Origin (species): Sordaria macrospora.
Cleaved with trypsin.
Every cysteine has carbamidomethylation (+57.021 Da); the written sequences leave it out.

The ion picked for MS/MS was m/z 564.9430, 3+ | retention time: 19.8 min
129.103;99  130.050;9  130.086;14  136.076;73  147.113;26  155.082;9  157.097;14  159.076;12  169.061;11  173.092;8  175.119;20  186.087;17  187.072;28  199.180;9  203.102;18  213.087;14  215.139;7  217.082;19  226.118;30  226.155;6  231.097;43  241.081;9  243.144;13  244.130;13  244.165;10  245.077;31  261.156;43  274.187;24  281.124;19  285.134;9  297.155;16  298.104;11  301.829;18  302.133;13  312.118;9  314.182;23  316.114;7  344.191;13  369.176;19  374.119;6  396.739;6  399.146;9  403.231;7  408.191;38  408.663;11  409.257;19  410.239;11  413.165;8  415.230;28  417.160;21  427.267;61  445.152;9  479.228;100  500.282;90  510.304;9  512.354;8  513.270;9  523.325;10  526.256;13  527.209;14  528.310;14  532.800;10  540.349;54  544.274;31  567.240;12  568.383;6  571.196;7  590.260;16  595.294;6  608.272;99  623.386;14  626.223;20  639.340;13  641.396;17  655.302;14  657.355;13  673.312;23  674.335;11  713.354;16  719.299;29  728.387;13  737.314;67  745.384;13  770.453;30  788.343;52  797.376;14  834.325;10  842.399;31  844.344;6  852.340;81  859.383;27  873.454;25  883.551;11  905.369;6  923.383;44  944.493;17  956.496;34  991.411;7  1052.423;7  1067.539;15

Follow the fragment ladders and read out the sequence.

With m/z 564.9430 and charge 3+, the precursor has a neutral mass of 1691.807 Da.

In the y series, reading runs from the C-terminus and begins at water plus a proton (19.018):
y1 147.113: +128.095 = K
y2 261.156: +114.043 = N
y3 408.191: +147.035 = M(+15.99)
y4 479.228: +71.037 = A
y5 608.272: +129.044 = E
y6 737.314: +129.042 = E
y7 852.340: +115.026 = D
y8 923.383: +71.043 = A
y9 1052.423: +129.040 = E
Last y -> MH+ (whole peptide): 640.39 = a gap, not read here

Stepping through the b ions from the N-terminus, beginning from a proton (1.007):
b2 186.087: +185.080 = a gap that could be A + N, or G + Q
b3 314.182: +128.095 = K
b4 427.267: +113.085 = L/I
b5 540.349: +113.082 = L/I
b6 641.396: +101.047 = T
b? 956.496: +315.100 = a gap, not read here

Combined: (185.080 Da)KLLTEADEEAM[+15.9949]NK. These steps give only the mass of each gap. I and L are not distinguished.

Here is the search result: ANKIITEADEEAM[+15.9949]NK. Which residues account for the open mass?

AN accounts for the 185.080 gap (calc. 185.080).
Total: 1691.804 Da calculated, 1691.807 Da from the precursor.

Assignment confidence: secure, 99%
Peaks accounted for: {"129.103": "y1-H2O", "130.086": "y1-NH3", "147.113": "y1", "159.076": "internal AD-CO", "169.061": "b2-NH3", "186.087": "b2", "187.072": "internal AD", "203.102": "internal TE-CO", "213.087": "internal TE-H2O", "215.139": "internal IT", "217.082": "internal DE-CO", "231.097": "internal TE", "243.144": "y2-H2O", "244.130": "y2-NH3", "245.077": "internal DE", "261.156": "y2", "297.155": "b3-NH3", "298.104": "internal EAD-H2O", "302.133": "internal TEA", "314.182": "b3", "316.114": "internal EAD", "344.191": "y3-CH4SO", "374.119": "internal DEE", "408.191": "y3", "409.257": "b4-H2O", "410.239": "b4-NH3", "415.230": "y4-CH4SO", "417.160": "internal TEAD", "427.267": "b4", "479.228": "y4", "512.354": "a5", "523.325": "b5-NH3", "540.349": "b5", "544.274": "y5-CH4SO", "590.260": "y5-H2O", "608.272": "y5", "623.386": "b6-H2O", "641.396": "b6", "673.312": "y6-CH4SO", "719.299": "y6-H2O", "737.314": "y6", "788.343": "y7-CH4SO", "834.325": "y7-H2O", "852.340": "y7", "859.383": "y8-CH4SO", "905.369": "y8-H2O", "923.383": "y8", "956.496": "b9", "1052.423": "y9", "1067.539": "b10-H2O"}